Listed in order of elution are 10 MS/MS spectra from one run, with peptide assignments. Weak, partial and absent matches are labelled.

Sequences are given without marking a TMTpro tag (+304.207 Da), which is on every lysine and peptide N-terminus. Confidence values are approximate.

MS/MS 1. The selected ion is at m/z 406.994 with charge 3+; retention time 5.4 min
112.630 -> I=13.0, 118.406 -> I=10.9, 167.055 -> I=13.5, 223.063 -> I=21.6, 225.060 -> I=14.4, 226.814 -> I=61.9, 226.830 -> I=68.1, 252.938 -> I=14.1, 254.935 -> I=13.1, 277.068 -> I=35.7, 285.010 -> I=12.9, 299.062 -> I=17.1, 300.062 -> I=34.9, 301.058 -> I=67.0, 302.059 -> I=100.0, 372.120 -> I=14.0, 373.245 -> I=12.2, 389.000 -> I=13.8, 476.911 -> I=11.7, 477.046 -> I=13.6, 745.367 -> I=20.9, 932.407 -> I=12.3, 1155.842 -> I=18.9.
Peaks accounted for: no ion series assigned
Candidate: no reliable match

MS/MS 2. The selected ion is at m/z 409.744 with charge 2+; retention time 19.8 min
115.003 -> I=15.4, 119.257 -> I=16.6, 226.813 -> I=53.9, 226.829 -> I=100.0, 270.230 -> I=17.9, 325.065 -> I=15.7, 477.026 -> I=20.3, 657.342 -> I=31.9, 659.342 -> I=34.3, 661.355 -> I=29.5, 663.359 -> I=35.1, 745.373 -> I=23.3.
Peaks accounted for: no ion series assigned
Candidate: no reliable match

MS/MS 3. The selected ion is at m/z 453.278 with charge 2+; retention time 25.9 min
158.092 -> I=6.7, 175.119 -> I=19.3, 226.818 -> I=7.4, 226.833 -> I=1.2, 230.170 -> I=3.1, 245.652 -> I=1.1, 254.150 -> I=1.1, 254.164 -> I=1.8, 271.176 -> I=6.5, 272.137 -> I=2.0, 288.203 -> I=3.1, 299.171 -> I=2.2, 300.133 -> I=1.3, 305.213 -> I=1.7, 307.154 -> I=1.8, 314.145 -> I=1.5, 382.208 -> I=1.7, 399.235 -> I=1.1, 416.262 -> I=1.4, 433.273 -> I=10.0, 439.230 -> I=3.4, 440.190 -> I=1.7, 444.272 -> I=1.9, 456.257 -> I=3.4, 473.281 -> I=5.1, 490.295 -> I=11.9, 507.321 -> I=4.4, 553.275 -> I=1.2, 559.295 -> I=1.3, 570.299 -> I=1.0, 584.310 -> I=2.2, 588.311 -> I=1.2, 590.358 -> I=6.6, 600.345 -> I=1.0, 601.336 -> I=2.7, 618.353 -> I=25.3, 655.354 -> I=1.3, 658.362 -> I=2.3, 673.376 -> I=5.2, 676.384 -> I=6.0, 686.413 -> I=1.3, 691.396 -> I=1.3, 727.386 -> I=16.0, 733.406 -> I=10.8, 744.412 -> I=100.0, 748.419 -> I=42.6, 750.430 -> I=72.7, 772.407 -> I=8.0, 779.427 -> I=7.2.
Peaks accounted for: b5 = 618.35, y1 = 175.12, b3 = 490.30, b2 = 433.27, y1-NH3 = 158.09, a5 = 590.36, y2-NH3 = 271.18, y5 = 473.28, y5-NH3 = 456.26, y2 = 288.20, int(GGAI) = 299.17, p-H2O++ = 444.27, whole tag = 305.21, y4 = 416.26, y4-NH3 = 399.24, b5-H2O = 600.35
Candidate: AGGGAIR
Match confidence: very low, 30%
Other candidates: something else [medium, 70%]

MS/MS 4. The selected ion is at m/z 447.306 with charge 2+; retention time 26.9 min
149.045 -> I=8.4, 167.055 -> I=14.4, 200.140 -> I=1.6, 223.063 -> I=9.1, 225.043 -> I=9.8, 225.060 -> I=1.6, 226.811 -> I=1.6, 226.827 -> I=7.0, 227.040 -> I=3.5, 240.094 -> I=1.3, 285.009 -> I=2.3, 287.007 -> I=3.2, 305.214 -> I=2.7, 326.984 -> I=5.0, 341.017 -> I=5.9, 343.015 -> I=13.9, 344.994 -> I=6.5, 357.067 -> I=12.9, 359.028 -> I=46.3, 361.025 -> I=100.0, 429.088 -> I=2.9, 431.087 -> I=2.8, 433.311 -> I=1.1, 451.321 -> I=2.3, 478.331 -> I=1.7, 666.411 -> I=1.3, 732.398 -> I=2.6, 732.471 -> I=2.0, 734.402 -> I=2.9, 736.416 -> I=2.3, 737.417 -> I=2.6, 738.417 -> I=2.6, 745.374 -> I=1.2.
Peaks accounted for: no ion series assigned
Candidate: no confident match

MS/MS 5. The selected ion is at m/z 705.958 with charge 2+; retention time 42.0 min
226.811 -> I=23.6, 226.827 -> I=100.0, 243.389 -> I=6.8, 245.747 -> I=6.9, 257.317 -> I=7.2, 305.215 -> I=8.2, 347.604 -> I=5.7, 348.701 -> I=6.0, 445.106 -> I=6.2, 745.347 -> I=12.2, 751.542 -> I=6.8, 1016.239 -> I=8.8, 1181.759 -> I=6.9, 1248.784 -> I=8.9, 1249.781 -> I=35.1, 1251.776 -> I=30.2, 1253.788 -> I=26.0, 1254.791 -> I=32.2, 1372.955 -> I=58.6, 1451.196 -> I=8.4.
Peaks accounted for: no ion series assigned
Candidate: not identified

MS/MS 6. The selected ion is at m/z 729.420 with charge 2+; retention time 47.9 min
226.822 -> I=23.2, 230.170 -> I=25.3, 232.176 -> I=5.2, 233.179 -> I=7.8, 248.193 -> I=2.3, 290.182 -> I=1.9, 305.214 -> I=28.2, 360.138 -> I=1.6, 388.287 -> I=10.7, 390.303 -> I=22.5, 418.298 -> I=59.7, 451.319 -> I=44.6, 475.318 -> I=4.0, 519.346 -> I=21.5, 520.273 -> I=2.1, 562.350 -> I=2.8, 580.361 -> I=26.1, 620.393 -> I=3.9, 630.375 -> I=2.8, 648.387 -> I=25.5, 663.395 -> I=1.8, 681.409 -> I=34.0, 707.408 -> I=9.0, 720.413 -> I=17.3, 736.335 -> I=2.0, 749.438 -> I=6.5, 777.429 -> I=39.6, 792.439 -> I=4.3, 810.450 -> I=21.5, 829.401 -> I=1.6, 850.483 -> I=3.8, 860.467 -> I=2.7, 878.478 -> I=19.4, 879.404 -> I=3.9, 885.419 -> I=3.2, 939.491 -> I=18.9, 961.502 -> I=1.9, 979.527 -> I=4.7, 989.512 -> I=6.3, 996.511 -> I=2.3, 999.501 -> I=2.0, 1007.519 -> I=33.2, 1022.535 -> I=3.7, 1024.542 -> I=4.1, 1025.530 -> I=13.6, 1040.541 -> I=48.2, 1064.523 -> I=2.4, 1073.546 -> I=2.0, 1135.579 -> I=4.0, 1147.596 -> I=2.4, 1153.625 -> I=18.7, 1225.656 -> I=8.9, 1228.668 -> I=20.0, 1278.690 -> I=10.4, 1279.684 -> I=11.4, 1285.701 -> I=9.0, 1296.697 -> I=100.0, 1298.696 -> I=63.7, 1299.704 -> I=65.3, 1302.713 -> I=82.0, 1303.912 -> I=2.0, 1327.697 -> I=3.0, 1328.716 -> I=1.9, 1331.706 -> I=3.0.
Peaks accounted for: b1 = 418.30, y6 = 1040.54, y1 = 451.32, b4 = 777.43, y3 = 681.41, b6 = 1007.52, whole tag = 305.21, y2 = 580.36, b3 = 648.39, a1 = 390.30, y4 = 810.45, b2 = 519.35, b5 = 878.48, y5 = 939.49, p-H2O++ = 720.41, a4 = 749.44, b6-H2O = 989.51, a6 = 979.53, y4-H2O = 792.44, a3 = 620.39, a5 = 850.48, y6-H2O = 1022.54, b3-H2O = 630.38, y2-H2O = 562.35, b5-H2O = 860.47, y3-H2O = 663.40, int(TEE) = 360.14
Candidate: LTEETEK
Match confidence: fairly high, 95%
Formula: C51[13C]14H110N10[15N]4O22
From protein: Uncharacterized protein (Bd2697, Q6MJS2)
Residues: 344-350
Residues whose order the peaks leave open: none

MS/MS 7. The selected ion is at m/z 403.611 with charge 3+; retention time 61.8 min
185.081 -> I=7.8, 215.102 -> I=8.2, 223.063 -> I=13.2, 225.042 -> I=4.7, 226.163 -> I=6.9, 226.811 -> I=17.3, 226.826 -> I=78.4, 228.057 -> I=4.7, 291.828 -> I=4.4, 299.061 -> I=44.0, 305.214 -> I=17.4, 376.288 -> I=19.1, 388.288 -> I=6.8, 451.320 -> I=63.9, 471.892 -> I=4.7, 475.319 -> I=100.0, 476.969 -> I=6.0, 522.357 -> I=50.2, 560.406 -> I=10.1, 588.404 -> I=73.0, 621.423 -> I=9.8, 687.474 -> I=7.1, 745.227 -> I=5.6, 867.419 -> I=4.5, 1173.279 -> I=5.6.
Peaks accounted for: no ion series assigned
Candidate: unknown

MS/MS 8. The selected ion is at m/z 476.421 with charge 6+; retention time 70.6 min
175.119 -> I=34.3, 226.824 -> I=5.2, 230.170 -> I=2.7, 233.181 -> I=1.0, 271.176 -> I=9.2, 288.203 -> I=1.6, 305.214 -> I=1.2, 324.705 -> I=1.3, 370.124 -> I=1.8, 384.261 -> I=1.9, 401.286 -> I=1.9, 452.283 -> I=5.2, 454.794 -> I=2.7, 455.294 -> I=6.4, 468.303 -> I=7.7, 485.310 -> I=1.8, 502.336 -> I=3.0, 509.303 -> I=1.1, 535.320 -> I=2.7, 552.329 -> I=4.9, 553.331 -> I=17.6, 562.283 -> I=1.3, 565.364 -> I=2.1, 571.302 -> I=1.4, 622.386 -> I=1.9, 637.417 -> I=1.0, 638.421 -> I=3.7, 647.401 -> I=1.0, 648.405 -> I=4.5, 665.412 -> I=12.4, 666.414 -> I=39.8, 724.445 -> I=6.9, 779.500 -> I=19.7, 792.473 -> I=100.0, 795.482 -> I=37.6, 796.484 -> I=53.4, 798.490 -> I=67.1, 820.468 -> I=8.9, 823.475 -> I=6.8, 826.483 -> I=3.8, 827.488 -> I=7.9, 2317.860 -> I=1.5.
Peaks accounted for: no ion series assigned
Candidate: unknown

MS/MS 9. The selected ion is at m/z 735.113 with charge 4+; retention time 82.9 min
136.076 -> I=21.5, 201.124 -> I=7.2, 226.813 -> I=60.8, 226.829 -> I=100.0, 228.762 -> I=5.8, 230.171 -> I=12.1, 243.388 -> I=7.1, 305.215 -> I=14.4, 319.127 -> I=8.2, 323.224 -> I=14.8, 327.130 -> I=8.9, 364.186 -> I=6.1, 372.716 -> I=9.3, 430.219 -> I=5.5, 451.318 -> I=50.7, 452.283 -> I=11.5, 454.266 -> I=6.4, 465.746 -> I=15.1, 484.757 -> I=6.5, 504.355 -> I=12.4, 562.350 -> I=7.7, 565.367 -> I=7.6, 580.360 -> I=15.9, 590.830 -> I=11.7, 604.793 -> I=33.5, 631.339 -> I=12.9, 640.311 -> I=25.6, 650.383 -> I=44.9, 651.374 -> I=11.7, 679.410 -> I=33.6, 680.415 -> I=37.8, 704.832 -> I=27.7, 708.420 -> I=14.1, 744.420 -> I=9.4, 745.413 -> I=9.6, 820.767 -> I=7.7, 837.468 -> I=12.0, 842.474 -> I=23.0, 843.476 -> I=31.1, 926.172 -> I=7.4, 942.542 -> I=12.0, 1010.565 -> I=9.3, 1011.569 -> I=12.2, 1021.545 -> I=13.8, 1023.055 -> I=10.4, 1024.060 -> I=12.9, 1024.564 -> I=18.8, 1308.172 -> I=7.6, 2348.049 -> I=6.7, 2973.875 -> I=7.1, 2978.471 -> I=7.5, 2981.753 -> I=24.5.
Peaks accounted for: no ion series assigned
Candidate: unknown

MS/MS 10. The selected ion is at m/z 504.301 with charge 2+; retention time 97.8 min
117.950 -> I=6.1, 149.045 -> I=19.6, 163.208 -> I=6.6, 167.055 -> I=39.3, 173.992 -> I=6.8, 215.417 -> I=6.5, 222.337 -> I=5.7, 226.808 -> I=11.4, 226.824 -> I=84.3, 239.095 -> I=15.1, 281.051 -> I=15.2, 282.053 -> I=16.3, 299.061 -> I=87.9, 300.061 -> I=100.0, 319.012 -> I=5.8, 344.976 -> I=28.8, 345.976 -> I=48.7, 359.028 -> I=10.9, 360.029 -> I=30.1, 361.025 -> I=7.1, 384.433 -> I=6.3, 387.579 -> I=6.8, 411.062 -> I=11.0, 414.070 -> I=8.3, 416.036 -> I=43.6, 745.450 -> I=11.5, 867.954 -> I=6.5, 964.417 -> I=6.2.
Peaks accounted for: no ion series assigned
Candidate: none found

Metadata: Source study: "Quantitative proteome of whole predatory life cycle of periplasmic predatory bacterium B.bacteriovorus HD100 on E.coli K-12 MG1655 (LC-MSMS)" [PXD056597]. The sample analysed here came from Bdellovibrio bacteriovorus HD100. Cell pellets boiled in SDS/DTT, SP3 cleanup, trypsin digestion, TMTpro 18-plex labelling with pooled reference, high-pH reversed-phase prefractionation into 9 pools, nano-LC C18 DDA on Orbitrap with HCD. Sample details: strain: HD100 and K-12 MG1655; material: cell pellet; genotype: wild type; medium: Ca/HEPES buffer. Proteolytic enzyme: trypsin. These spectra were measured on Orbitrap Fusion Lumos.